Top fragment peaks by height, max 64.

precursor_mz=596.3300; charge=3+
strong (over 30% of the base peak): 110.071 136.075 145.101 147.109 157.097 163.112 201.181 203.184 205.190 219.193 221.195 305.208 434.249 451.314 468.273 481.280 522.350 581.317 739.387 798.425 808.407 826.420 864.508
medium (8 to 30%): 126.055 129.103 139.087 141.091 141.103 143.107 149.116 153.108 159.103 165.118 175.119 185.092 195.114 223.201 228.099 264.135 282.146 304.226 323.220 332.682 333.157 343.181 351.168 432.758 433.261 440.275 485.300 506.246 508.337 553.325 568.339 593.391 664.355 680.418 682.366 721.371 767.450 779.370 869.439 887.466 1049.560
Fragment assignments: intact tag = 305.21 | y6²⁺ = 432.76 | b1 = 434.25 | y1 = 451.31 | y7²⁺ = 481.28 | y2 = 522.35 | a2 = 553.33 | b2 = 581.32 | y3 = 593.39 | b3-H2O = 664.36 | y4 = 680.42 | b3 = 682.37 | b4-H2O = 721.37 | b4 = 739.39 | y5 = 767.45 | a5 = 798.43 | b5-H2O = 808.41 | b5 = 826.42 | y6 = 864.51
Sequence: [+304.2054]-EFTGSPPSSAAK[+304.2054] [0.99]
Mods: an iTRAQ 8-plex tag on the N-terminus and an iTRAQ 8-plex tag on K12 | Calculated mass: 1785.9722 Da | Precursor error: -2.3 ppm | Share of listed intensity explained: 37% | Stretches of unproven order: none

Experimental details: In terms of species, the sample is from Capra hircus. Conditions of this sample: strain: Anhui white goat; material: ovary; itraq mix: prepubertal and pubertal ovaries. The peptides result from digestion with trypsin. Measured on Q Exactive HF.